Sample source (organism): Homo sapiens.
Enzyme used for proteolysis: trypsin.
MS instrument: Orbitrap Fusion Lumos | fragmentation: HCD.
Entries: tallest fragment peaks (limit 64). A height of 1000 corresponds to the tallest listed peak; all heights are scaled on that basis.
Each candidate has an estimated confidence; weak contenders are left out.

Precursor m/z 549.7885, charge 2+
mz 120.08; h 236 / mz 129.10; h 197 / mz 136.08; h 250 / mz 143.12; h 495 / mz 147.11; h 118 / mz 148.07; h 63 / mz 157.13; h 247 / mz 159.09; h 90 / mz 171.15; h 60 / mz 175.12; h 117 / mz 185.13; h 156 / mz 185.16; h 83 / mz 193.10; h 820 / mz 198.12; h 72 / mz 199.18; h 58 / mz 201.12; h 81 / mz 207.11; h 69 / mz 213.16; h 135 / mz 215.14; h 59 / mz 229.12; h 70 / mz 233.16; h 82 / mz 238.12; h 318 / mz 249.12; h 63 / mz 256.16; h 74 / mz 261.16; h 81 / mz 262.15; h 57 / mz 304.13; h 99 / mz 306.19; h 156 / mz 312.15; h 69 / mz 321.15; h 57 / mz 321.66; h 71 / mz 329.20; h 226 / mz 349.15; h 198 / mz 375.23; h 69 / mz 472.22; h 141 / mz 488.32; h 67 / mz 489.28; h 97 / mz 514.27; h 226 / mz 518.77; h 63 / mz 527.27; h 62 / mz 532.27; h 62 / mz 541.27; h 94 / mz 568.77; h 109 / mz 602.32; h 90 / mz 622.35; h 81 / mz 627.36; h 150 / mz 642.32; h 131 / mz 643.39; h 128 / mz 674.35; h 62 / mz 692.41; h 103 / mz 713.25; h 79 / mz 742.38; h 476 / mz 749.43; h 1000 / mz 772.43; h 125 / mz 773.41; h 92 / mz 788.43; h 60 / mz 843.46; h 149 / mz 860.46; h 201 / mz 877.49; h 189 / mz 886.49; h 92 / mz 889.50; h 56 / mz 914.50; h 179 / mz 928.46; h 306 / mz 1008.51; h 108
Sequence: [+57.0215]-LWDIGGQPR
Assignment confidence: 45%
Also possible: [+57.0215]-IWDIGGQPR, 45%
Measured neutral mass: 1097.562 Da
Peak labels (best match): y1+ = 175.12 | y5+ = 514.27 | y6+ = 627.36 | y7+ = 742.38 | y8+ = 928.46 | b3+ = 472.22 | b5+ = 642.32 | a1+ = 143.12 | a2+ = 329.20 | precursor-NH3++ = 541.27 | imm W = 159.09